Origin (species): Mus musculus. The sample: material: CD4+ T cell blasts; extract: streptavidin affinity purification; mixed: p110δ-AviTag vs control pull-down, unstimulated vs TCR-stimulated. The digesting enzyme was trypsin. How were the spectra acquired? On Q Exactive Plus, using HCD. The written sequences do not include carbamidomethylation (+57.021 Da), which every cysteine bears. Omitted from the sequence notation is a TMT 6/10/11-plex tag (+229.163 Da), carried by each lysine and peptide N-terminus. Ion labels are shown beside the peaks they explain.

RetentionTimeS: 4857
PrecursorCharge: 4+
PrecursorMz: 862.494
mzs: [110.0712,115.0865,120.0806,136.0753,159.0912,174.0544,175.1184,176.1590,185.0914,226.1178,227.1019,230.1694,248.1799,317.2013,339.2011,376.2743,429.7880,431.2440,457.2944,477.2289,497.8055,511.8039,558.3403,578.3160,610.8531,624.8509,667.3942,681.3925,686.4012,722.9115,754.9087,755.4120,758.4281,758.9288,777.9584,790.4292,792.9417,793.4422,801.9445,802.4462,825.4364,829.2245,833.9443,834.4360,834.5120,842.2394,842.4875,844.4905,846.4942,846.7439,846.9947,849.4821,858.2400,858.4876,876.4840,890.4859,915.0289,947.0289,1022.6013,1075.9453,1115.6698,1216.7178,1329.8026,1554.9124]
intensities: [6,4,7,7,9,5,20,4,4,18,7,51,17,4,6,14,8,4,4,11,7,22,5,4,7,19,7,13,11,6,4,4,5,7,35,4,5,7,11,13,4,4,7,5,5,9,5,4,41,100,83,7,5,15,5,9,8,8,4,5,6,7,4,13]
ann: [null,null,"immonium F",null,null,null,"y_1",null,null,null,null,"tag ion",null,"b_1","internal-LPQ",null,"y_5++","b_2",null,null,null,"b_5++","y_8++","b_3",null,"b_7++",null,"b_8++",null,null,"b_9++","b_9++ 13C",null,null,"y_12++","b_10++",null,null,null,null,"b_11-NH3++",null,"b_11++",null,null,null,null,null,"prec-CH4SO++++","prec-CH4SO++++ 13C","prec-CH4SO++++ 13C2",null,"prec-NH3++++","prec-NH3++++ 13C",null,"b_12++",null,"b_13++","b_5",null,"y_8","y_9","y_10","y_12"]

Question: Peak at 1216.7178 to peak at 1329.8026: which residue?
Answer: Observed 113.0848, residue mass 113.0841, matched to leucine or isoleucine (L/I).

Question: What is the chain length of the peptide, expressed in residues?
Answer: Length: 25 residues.

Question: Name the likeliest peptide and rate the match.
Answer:
- SNFSKPELM[+15.9949]ASLLPQLTGAENVLKR, probability 99%

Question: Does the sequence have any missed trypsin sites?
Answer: 1, namely after K24.

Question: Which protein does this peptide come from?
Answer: Nck-associated protein 1-like (Nckap1l, Q8K1X4), residues 883 to 907.

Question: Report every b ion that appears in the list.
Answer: b1, b2, b3, b5, b7, b8, b9, b10, b11, b12 and b13.

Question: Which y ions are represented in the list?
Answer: y1, y5, y8, y9, y10 and y12.